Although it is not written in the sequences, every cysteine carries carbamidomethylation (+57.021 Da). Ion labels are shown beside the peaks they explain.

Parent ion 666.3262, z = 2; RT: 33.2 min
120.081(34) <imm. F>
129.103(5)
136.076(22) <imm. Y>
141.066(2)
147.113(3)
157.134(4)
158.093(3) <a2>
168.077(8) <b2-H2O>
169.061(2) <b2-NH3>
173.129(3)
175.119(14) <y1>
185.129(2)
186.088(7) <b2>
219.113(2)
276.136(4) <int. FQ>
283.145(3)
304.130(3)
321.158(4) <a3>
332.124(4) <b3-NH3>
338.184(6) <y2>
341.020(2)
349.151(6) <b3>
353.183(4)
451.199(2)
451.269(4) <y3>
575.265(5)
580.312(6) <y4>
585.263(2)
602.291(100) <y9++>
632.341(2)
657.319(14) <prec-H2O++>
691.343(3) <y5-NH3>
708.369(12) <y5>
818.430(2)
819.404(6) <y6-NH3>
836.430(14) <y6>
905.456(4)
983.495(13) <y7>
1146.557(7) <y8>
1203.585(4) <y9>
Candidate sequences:
1) QGYFQQEIYR (0.99)
Chemical formula: C61H86N16O18; Mass error: +5.4 ppm; Backbone bonds with an ion: 9 of 9; Species: Arabidopsis thaliana; Specificity: one end was not made by the enzyme; Order not shown by the fragments: none

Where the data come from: The sample was obtained from Arabidopsis thaliana. Thylakoid proteins reduced (TCEP), alkylated (iodoacetamide), trypsin in-solution digest, C18 desalting; nano-LC (Ultimate 3000, PepMap C18) on Orbitrap Exploris 240 with a long acetonitrile gradient; 15N metabolic labelling for turnover. Sample details: strain: Col-0; genotype: wild type; treatment: 15N metabolic labelling. Digestion of the proteins employed trypsin. For these measurements the instrument was Orbitrap Exploris 240 and fragmentation was done by HCD.